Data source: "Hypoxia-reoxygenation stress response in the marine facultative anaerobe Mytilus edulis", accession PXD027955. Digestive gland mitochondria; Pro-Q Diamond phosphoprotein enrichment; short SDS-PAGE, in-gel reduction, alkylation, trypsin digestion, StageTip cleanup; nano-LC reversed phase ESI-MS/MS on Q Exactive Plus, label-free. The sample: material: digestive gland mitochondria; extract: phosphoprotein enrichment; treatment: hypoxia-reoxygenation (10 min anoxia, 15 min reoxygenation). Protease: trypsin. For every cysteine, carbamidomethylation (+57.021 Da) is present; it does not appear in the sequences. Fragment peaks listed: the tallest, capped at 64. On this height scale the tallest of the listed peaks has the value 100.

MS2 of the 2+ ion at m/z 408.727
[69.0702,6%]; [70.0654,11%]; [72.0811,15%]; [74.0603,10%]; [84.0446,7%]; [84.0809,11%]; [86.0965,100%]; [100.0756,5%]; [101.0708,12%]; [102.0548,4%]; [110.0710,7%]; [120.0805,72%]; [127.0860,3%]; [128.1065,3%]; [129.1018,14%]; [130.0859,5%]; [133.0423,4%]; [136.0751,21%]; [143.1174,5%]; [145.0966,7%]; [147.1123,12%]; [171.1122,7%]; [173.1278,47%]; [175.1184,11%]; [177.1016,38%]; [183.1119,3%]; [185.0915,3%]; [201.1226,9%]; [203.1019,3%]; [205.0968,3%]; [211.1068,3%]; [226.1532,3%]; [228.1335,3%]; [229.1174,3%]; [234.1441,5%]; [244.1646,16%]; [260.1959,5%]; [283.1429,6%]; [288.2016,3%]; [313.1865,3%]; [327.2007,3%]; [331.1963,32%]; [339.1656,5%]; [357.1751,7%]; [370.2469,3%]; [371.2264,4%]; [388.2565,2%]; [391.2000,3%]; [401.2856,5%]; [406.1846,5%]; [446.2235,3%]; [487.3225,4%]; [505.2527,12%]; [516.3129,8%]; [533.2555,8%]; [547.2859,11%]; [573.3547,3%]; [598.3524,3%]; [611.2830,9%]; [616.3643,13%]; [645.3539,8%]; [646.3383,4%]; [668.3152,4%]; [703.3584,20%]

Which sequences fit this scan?
IGISDPSK
ID confidence: near certain, 99%

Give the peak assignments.
70.0654: Imm-P, 84.0809: Imm-K-17, 86.0965: Imm-L/I, 129.1018: y1-18, 130.0859: y1-17, 143.1174: a2, 147.1123: y1, 171.1122: b2, 234.1441: y2, 313.1865: y3-18, 331.1963: y3, 371.2264: b4, 446.2235: y4, 533.2555: y5, 646.3383: y6, 703.3584: y7

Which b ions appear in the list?
b2 and b4.

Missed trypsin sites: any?
No.

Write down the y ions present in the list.
y1, y2, y3, y4, y5, y6 and y7.

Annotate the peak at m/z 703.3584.
m/z 703.3584 corresponds to y7, i.e. the last 7 residues (GISDPSK), charge 1+.